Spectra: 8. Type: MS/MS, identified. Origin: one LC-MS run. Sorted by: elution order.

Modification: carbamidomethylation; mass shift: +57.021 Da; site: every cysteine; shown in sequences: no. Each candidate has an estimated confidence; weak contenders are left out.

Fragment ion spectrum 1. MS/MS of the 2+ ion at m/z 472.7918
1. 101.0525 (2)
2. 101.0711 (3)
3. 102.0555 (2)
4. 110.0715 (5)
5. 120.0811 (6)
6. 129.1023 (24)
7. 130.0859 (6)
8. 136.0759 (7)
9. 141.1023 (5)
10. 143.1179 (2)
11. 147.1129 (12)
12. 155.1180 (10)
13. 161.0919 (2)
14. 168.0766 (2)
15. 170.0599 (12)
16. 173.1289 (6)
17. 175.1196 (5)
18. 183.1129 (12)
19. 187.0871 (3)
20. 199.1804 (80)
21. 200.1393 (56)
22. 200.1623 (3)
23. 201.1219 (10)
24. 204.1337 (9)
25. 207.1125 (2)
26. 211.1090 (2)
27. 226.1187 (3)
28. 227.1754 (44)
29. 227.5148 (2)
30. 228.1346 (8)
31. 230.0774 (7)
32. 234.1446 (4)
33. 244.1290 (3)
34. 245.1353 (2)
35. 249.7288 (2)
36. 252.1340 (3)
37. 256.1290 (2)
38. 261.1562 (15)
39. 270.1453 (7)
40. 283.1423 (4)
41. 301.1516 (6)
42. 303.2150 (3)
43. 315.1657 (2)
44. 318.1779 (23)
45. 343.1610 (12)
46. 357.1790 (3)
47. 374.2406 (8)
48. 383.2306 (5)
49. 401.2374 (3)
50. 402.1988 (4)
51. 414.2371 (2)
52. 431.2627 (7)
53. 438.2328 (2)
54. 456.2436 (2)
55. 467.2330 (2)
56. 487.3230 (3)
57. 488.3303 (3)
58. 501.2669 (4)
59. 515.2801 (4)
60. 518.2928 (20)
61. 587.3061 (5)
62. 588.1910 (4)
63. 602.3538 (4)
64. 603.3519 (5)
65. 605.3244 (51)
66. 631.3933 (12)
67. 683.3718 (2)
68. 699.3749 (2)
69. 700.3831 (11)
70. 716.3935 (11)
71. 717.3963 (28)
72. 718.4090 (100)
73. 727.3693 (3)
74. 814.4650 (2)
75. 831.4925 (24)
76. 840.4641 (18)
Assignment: ILLSSLNGK
Probability: 0.99
Alternatives: none in contention
Modified residues: none
Formula: C42H77N11O13
Monoisotopic mass: 943.5702 Da
Taxon: Saccharomyces cerevisiae
Ion assignments: 129.1023 y1-H2O, 130.0859 y1-NH3, 147.1129 y1, 173.1289 internal LS-CO, 183.1129 internal LS-H2O, 199.1804 a2, 200.1393 internal LN-CO, 201.1219 internal LS, 204.1337 y2, 227.1754 b2, 228.1346 internal LN, 301.1516 y3-NH3, 315.1657 internal SLN, 318.1779 y3, 401.2374 internal LLSS, 402.1988 internal SSLN, 414.2371 y4-NH3, 431.2627 y4, 501.2669 y5-NH3, 518.2928 y5, 605.3244 y6, 718.4090 y7, 814.4650 y8-NH3, 831.4925 y8

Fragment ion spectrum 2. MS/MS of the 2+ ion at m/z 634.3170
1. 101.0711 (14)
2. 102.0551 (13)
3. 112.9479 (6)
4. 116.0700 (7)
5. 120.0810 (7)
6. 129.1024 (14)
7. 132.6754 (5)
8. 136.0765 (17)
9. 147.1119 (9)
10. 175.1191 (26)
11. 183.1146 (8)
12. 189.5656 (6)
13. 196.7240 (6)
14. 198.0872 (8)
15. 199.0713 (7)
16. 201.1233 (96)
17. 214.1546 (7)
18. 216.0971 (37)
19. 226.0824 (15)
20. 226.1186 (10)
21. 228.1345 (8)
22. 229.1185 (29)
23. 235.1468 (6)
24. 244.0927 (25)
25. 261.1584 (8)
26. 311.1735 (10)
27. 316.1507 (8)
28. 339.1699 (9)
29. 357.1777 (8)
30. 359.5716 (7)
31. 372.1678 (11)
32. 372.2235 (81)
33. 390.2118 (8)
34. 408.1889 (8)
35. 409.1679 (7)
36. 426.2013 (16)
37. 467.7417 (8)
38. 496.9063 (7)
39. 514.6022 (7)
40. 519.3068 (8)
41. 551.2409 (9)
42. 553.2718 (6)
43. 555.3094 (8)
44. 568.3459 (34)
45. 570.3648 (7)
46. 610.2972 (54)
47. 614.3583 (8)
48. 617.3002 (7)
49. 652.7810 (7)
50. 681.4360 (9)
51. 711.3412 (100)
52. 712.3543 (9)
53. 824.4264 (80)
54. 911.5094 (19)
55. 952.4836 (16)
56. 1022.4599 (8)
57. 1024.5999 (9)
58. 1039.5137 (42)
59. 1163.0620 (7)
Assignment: DISQLTGYTNR
Probability: 0.99
Alternatives: none in contention
Modified residues: none
Formula: C53H86N16O20
Monoisotopic mass: 1266.6204 Da
Taxon: Saccharomyces cerevisiae
Ion assignments: 101.0711 imm. Q, 136.0765 imm. Y, 175.1191 y1, 198.0872 internal SQ-H2O, 201.1233 a2, 216.0971 internal SQ, 229.1185 b2, 316.1507 b3, 390.2118 y3, 426.2013 b4-H2O, 467.7417 y8-H2O++, 553.2718 y4, 610.2972 y5, 711.3412 y6, 824.4264 y7, 952.4836 y8, 1039.5137 y9

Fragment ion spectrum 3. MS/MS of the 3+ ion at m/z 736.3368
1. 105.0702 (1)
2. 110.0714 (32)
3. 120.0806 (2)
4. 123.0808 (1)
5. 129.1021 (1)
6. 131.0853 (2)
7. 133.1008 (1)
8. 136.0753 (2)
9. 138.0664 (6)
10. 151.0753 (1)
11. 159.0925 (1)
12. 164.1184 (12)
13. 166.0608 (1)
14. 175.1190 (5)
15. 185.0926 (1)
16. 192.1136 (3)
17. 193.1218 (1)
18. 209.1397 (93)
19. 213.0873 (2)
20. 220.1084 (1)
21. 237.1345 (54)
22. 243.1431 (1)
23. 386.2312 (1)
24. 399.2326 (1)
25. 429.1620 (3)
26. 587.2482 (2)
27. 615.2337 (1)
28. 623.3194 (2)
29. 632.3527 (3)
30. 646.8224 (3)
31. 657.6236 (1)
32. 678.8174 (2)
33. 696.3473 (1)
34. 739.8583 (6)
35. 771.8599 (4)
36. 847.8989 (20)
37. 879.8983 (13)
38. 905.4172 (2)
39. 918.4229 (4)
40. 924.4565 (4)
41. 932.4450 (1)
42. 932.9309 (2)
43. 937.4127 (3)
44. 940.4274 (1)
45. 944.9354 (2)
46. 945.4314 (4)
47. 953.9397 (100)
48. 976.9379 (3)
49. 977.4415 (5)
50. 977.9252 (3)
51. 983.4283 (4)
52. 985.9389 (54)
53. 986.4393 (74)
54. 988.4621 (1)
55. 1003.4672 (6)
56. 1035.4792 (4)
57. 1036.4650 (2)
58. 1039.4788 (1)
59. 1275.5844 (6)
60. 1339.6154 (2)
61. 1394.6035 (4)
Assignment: HVPDSEWPRDYEFM[Oxidation]NIR
Probability: 0.99
Alternatives: none in contention
Modified residues: oxidation on M14
Formula: C98H139N27O30S
Monoisotopic mass: 2205.9902 Da
Taxon: Saccharomyces cerevisiae
Ion assignments: 110.0714 imm. H, 120.0806 imm. F, 136.0753 imm. Y, 159.0925 imm. W, 175.1190 y1, 185.0926 internal PD-CO, 209.1397 a2, 213.0873 internal PD, 237.1345 b2, 429.1620 internal PDSE, 632.3527 y5-CH4SO, 646.8224 y10-CH4SO++, 657.6236 y15+++, 678.8174 y10++, 696.3473 y5, 739.8583 y11-CH4SO++, 771.8599 y11++, 847.8989 y13-CH4SO++, 879.8983 y13++, 905.4172 y14-CH4SO++, 924.4565 y7-CH4SO, 937.4127 y14++, 953.9397 y15-CH4SO++, 976.9379 y15-H2O++, 977.4415 y15-H2O++ iso1, 985.9389 y15++, 986.4393 y15++ iso1, 988.4621 y7, 1003.4672 y16-CH4SO++, 1035.4792 y16++, 1039.4788 y8-CH4SO, 1339.6154 y10-NH3

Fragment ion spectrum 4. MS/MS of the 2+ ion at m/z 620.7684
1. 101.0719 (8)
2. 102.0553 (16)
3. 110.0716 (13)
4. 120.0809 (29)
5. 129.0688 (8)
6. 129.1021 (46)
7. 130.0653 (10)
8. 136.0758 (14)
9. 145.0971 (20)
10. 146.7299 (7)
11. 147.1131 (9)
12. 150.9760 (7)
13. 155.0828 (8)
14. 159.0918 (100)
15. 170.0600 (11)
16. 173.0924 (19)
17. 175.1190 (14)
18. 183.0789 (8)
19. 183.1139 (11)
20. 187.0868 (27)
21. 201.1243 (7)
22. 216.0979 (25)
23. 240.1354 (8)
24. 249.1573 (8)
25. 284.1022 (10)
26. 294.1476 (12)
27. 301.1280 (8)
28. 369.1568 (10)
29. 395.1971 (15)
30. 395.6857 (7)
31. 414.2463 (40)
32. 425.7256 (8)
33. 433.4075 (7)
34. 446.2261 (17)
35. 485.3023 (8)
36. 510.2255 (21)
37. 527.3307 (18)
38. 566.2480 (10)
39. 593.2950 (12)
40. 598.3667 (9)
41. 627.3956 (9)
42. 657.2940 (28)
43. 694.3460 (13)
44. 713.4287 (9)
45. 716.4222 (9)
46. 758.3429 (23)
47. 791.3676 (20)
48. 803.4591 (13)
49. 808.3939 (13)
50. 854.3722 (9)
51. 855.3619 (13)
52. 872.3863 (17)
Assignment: [Gln->pyro-Glu]-QAWNTFDTM[Oxidation]K
Probability: 0.99
Alternatives: none in contention
Modified residues: cyclisation to pyroglutamate on the N-terminus and oxidation on M9
Formula: C55H77N13O18S
Monoisotopic mass: 1239.5230 Da
Taxon: Saccharomyces cerevisiae
Ion assignments: 101.0719 imm. Q, 120.0809 imm. F, 129.1021 y1-H2O, 147.1131 y1, 155.0828 a2, 159.0918 imm. W, 183.0789 b2, 294.1476 y2, 369.1568 b3, 395.1971 y3, 446.2261 y4-CH4SO, 510.2255 y4, 593.2950 y5-CH4SO, 657.2940 y5, 694.3460 y6-CH4SO, 758.3429 y6, 854.3722 y7-H2O, 855.3619 y7-NH3, 872.3863 y7

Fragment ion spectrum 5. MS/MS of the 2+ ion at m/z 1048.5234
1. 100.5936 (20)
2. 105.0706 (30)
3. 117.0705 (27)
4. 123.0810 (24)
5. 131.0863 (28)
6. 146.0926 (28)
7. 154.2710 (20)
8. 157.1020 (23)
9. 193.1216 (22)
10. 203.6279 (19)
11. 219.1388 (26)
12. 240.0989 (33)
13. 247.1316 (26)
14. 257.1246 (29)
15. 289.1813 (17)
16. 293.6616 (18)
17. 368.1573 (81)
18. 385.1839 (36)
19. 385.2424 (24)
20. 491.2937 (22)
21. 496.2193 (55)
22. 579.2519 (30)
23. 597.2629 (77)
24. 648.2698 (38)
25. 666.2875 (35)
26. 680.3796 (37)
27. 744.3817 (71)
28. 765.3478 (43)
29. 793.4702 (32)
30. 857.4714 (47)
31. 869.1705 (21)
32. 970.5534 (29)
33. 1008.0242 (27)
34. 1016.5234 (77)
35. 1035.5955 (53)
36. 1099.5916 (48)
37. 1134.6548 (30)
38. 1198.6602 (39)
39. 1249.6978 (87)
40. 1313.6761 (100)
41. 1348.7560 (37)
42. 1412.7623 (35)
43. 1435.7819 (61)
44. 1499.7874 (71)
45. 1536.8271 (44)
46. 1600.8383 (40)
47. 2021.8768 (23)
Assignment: [Gln->pyro-Glu]-QQQQTSVDVELLHTM[Oxidation]LAR
Probability: 0.99
Alternatives: none in contention
Modified residues: cyclisation to pyroglutamate on the N-terminus and oxidation on M15
Formula: C88H146N26O31S
Monoisotopic mass: 2095.0368 Da
Taxon: Saccharomyces cerevisiae
Ion assignments: 240.0989 b2, 257.1246 internal QQ, 368.1573 b3, 385.1839 internal QQQ, 496.2193 b4, 579.2519 b5-H2O, 597.2629 b5, 666.2875 b6-H2O, 680.3796 y6-CH4SO, 744.3817 y6, 765.3478 b7-H2O, 793.4702 y7-CH4SO, 857.4714 y7, 970.5534 y8, 1016.5234 parent-CH4SO++, 1035.5955 y9-CH4SO, 1099.5916 y9, 1198.6602 y10, 1249.6978 y11-CH4SO, 1313.6761 y11, 1348.7560 y12-CH4SO, 1412.7623 y12, 1499.7874 y13, 1600.8383 y14

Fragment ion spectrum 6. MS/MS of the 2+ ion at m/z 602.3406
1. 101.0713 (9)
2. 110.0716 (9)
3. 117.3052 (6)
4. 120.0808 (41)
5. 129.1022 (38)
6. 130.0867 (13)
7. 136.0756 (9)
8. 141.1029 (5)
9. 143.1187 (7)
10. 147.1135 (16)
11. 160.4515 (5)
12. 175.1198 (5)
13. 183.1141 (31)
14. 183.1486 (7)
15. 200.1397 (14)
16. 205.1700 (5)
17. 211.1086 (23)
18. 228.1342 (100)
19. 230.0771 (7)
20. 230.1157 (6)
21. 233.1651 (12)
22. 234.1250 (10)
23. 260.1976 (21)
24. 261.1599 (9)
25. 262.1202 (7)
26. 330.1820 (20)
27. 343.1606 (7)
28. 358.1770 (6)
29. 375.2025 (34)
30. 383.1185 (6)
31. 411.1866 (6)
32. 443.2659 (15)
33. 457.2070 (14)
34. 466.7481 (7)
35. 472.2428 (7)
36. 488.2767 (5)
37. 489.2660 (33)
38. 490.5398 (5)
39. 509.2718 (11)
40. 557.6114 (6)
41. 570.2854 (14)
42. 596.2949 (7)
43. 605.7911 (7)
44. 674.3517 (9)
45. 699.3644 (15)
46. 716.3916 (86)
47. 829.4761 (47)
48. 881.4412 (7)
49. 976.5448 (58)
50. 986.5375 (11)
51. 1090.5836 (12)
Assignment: LNFININDLK
Probability: 0.99
Alternatives: none in contention
Modified residues: none
Formula: C55H90N14O16
Monoisotopic mass: 1202.6659 Da
Taxon: Saccharomyces cerevisiae
Ion assignments: 120.0808 imm. F, 129.1022 y1-H2O, 130.0867 y1-NH3, 147.1135 y1, 200.1397 a2, 211.1086 b2-NH3, 228.1342 b2, 230.0771 internal ND, 233.1651 internal FI-CO, 234.1250 internal NF-CO, 260.1976 y2, 261.1599 internal FI, 262.1202 internal NF, 343.1606 internal IND, 358.1770 b3-NH3, 375.2025 b3, 457.2070 internal NIND, 472.2428 y4-NH3, 489.2660 y4, 699.3644 y6-NH3, 716.3916 y6, 829.4761 y7, 976.5448 y8, 1090.5836 y9

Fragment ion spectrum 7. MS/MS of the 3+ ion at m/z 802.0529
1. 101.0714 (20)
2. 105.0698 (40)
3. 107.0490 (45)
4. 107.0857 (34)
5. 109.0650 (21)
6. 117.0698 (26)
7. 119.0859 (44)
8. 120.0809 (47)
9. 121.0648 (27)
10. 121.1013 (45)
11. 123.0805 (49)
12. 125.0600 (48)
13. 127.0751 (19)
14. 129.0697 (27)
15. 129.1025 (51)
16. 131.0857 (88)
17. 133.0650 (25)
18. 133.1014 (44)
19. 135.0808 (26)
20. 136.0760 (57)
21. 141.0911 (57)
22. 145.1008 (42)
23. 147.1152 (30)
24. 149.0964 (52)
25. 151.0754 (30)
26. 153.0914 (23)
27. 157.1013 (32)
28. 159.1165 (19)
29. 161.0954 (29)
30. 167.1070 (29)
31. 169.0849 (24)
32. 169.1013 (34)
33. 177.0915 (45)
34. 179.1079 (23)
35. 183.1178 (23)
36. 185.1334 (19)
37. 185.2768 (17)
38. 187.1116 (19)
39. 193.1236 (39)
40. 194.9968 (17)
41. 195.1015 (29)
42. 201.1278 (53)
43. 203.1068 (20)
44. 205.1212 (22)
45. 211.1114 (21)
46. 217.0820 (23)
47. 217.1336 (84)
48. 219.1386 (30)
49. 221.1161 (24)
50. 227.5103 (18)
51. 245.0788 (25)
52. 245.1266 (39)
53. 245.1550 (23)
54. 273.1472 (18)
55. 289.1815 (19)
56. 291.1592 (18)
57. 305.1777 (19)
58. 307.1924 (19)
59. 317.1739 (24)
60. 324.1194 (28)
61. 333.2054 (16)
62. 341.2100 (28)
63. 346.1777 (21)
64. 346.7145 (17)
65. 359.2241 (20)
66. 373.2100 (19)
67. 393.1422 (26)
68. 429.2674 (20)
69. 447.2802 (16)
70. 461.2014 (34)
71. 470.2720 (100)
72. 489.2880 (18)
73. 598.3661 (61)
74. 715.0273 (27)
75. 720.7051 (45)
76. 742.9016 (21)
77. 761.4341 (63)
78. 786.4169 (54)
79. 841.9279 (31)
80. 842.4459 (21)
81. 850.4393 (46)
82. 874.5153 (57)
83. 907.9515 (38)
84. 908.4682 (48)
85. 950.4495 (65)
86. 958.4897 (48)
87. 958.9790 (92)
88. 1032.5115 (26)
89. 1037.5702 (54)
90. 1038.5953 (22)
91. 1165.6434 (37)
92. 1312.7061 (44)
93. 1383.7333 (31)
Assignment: EDPFTDQSTAFQYLYKPTPR
Probability: 0.99
Alternatives: none in contention
Modified residues: none
Formula: C110H158N26O35
Monoisotopic mass: 2403.1383 Da
Taxon: Saccharomyces cerevisiae
Ion assignments: 101.0714 imm. Q, 120.0809 imm. F, 136.0760 imm. Y, 187.1116 y3++, 217.0820 a2, 245.0788 b2, 324.1194 b3-H2O, 346.1777 internal PFT, 461.2014 internal DPFT, 470.2720 y4, 598.3661 y5, 742.9016 y12++, 761.4341 y6, 786.4169 y13++, 841.9279 y14-NH3++, 850.4393 y14++, 874.5153 y7, 907.9515 y15++, 958.4897 y16++, 1037.5702 y8, 1165.6434 y9, 1312.7061 y10, 1383.7333 y11

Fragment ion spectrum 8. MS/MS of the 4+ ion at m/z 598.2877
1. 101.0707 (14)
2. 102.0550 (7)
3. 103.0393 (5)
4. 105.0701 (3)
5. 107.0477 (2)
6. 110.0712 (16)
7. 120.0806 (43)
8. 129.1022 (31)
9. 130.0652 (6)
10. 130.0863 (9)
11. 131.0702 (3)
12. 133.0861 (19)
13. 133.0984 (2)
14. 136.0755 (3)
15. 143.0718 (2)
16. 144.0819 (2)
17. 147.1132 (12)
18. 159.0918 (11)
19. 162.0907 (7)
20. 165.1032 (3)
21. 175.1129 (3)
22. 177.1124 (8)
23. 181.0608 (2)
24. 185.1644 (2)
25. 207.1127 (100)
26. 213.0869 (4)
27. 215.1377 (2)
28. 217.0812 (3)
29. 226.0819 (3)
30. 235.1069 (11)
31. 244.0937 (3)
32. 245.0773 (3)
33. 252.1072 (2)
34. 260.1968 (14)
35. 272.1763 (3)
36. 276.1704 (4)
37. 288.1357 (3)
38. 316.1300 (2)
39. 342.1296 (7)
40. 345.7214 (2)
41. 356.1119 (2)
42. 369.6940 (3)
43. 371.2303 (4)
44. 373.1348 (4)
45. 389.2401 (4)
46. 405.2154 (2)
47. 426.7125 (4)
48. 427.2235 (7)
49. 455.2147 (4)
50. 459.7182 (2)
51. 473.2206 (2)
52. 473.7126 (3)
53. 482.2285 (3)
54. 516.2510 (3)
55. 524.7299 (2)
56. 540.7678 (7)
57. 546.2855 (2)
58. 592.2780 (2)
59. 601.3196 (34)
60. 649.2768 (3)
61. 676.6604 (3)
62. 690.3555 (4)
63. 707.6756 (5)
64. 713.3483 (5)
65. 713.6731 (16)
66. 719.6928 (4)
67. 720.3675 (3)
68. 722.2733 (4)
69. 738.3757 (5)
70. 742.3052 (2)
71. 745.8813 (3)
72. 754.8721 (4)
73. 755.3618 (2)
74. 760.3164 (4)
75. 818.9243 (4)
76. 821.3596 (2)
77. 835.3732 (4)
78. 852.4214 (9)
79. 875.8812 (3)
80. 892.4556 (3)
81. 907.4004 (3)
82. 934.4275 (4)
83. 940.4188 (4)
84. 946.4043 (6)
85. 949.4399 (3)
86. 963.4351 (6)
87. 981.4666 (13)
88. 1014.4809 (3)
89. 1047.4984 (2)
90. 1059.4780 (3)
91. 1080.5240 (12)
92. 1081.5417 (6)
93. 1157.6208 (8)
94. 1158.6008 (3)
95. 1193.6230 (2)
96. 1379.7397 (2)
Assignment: SFQDEFKEWLVENHPDELK
Probability: 0.99
Alternatives: none in contention
Modified residues: none
Formula: C109H156N26O35
Monoisotopic mass: 2389.1226 Da
Taxon: Saccharomyces cerevisiae
Ion assignments: 101.0707 imm. Q, 102.0550 imm. E, 110.0712 imm. H, 120.0806 imm. F, 129.1022 y1-H2O, 130.0863 y1-NH3, 147.1132 y1, 159.0918 imm. W, 207.1127 a2, 213.0869 internal PD, 217.0812 internal DE-CO, 235.1069 b2, 244.0937 internal QD, 245.0773 internal DE, 252.1072 internal NH, 260.1968 y2, 276.1704 internal FK, 288.1357 internal EW-CO, 316.1300 internal EW, 342.1296 internal PDE, 369.6940 y6++, 371.2303 y3-H2O, 373.1348 internal QDE, 389.2401 y3, 405.2154 internal EFK, 426.7125 y7++, 455.2147 internal PDEL, 482.2285 y8-H2O++, 540.7678 y9++, 546.2855 y13+++, 601.3196 y5, 676.6604 y16+++, 690.3555 y11++, 720.3675 y6-H2O, 738.3757 y6, 745.8813 y12-H2O++, 754.8721 y12++, 818.9243 y13++, 852.4214 y7, 892.4556 y14++, 963.4351 y8-H2O, 981.4666 y8, 1014.4809 y16++, 1080.5240 y9, 1193.6230 y10

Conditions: The sample is from Saccharomyces cerevisiae. Conditions of this sample: material: mitochondria. Digestion enzyme: trypsin. Acquisition was done on Orbitrap Exploris 480.